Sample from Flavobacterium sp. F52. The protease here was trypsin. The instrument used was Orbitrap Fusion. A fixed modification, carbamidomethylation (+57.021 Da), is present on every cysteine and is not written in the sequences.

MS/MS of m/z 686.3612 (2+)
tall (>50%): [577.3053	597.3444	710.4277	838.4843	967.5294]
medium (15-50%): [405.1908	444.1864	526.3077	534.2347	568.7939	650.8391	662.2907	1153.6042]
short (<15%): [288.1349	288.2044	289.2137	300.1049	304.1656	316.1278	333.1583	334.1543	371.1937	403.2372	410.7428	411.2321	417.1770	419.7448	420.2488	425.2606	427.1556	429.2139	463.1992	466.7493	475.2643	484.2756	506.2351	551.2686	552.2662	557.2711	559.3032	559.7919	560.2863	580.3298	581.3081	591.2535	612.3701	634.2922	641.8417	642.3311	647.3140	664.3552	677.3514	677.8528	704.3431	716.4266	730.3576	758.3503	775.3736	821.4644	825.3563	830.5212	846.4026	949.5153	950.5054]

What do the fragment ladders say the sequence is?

Charge 2+ and m/z 686.3612 put the neutral mass of the precursor at 1370.708 Da.

y ladder (C-terminus first), start = water + proton (19.018):
y2 288.2044: +269.1866 = a gap consistent with L/I + R
y3 425.2606: +137.0562 = H
y4 526.3077: +101.0471 = T
y5 597.3444: +71.0367 = A
y6 710.4277: +113.0833 = L/I
y7 838.4843: +128.0566 = Q
y8 967.5294: +129.0451 = E
y9 1153.6042: +186.0748 = W
Beyond the last y ion, up to the whole peptide (MH+): 218.11 = a gap consistent with A + F

b series | from N-terminus | start H+ (1.007):
b? 405.1908: +404.1835 = residues not identified by this step
b? 534.2347: +129.0439 = E
b? 662.2907: +128.0560 = Q
b? 775.3736: +113.0829 = L/I
b? 846.4026: +71.0290 = A

Result: {218.11}WEQLATH{269.1866}, incomplete where a mass is shown. L is written for L/I.

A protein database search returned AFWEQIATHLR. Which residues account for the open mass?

Gap 218.11 -> AF (218.106)
Gap 269.1866 -> LR (269.185)
The peptide's calculated mass is 1370.710 Da.

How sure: 99%
Peak annotations: 288.1349 (internal WE-CO), 288.2044 (y2), 316.1278 (internal WE), 334.1543 (internal FW), 371.1937 (internal EQI), 405.1908 (b3), 410.7428 (y7-H2O^2+), 411.2321 (y7-NH3^2+), 419.7448 (y7^2+), 425.2606 (y3), 444.1864 (internal WEQ), 463.1992 (internal FWE), 475.2643 (y8-H2O^2+), 506.2351 (a4), 526.3077 (y4), 534.2347 (b4), 557.2711 (internal WEQI), 568.7939 (y9-NH3^2+), 577.3053 (y9^2+), 591.2535 (internal FWEQ), 597.3444 (y5), 634.2922 (a5), 641.8417 (y10-H2O^2+), 642.3311 (y10-NH3^2+), 650.8391 (y10^2+), 662.2907 (b5), 677.3514 (parent-H2O^2+), 677.8528 (parent-NH3^2+), 710.4277 (y6), 758.3503 (b6-NH3), 775.3736 (b6), 821.4644 (y7-NH3), 838.4843 (y7), 846.4026 (b7), 949.5153 (y8-H2O), 950.5054 (y8-NH3), 967.5294 (y8), 1153.6042 (y9)